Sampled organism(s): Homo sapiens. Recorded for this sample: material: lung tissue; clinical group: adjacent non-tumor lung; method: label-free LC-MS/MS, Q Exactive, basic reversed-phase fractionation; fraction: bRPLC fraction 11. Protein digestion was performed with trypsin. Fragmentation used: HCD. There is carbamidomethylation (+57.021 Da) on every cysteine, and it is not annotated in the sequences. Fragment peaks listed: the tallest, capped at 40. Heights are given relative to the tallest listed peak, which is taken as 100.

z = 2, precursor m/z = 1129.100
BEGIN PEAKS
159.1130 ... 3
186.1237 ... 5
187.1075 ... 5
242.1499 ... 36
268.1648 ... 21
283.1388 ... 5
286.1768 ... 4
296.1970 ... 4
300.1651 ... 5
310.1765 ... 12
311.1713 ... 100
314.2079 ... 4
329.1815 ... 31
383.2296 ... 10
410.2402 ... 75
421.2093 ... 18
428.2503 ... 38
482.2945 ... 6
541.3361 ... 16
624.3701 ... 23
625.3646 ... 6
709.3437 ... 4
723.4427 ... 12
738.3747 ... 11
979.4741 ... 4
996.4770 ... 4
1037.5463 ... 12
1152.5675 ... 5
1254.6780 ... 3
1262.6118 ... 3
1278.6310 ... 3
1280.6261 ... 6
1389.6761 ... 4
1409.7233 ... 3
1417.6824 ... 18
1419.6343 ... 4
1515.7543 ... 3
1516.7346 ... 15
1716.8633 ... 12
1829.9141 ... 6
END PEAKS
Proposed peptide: (carb)-VVSVLTVVHQDWLNGKEYK
Confidence: confident, 99%
Modified residues: carbamylation on the N-terminus | Monoisotopic mass: 2256.1903 Da | Matched intensity: 89% | Protein match: Immunoglobulin heavy constant gamma 2 (IGHG2, P01859) | Residues: 181-199 | Species: Homo sapiens | Observed mass: 2256.185 Da | Stretches of unproven order: V1-V2, T6-V7, W12-L13, N14-E17, Y18-K19
Interpreted peaks: int. VS-CO (159.1130), int. GK (186.1237), int. VS (187.1075), b2+ (242.1499), int. VSV-H2O (268.1648), int. VSV (286.1768), int. VLT-H2O (296.1970), int. NGK (300.1651), y2+ (310.1765), b3-H2O+ (311.1713), int. VLT (314.2079), b3+ (329.1815), b4-H2O+ (410.2402), y3-H2O+ (421.2093), b4+ (428.2503), b5+ (541.3361), b6-H2O+ (624.3701), y11++ (709.3437), b7-H2O+ (723.4427), y6+ (738.3747), y8+ (1037.5463), y9+ (1152.5675), y10-H2O+ (1262.6118), y10+ (1280.6261), y11+ (1417.6824), y12+ (1516.7346), y14+ (1716.8633)